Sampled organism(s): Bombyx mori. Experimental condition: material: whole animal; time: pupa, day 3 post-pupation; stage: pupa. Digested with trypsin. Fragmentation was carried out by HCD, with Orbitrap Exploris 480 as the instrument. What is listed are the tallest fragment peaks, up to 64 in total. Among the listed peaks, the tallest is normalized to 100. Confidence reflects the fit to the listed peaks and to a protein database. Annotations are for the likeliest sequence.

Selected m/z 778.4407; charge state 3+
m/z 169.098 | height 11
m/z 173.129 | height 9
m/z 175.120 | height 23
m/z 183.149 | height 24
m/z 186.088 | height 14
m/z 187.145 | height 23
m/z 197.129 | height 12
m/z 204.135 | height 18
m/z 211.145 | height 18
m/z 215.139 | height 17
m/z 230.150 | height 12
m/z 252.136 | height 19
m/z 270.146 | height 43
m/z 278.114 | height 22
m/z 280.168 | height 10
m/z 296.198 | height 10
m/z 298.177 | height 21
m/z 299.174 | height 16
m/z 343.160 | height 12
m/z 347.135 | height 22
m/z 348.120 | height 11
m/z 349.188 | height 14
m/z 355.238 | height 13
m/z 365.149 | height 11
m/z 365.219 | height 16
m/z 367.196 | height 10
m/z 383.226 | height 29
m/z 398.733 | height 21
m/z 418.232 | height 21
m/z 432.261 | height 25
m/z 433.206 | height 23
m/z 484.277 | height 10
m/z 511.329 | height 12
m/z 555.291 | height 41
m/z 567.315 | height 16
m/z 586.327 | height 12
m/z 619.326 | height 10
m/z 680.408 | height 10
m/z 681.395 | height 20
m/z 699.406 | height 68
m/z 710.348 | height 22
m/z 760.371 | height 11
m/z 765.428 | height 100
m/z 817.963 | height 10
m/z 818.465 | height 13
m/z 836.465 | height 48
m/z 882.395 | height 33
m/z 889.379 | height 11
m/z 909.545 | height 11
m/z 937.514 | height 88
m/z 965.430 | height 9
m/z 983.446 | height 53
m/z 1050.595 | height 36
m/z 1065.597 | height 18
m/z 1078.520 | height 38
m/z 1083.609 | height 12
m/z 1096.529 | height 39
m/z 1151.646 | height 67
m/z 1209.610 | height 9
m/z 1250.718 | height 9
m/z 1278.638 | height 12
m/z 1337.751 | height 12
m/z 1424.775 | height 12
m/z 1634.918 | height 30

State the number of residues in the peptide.
23 residues.

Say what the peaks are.
418.232 y4; 555.291 y5; 765.428 y7; 836.465 y8; 937.514 y9; 1050.595 y10; 1151.646 y11; 1250.718 y12; 1337.751 y13; 1424.775 y14; 1634.918 y16; 817.963 y16(2+); 586.327 b6; 699.406 b7; 398.733 b8(2+); 909.545 b9; 1083.609 b11; 299.174 b3-H2O; 681.395 b7-H2O; 1065.597 b11-H2O; 169.098 int. PA; 183.149 int. IP-CO; 187.145 int. TI-CO; 197.129 int. TI-H2O; 211.145 int. IP; 215.139 int. TI; 230.150 int. TK; 252.136 int. PAT-H2O; 270.146 int. PAT; 280.168 int. PLS-H2O; 298.177 int. PLS; 484.277 int. PLSSV; 619.326 int. PIHGVD; 818.465 y16(2+) 13C

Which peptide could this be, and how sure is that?
1) STKPATIPLSSVTLTAPIHGVDK: 99%

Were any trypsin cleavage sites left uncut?
No missed sites.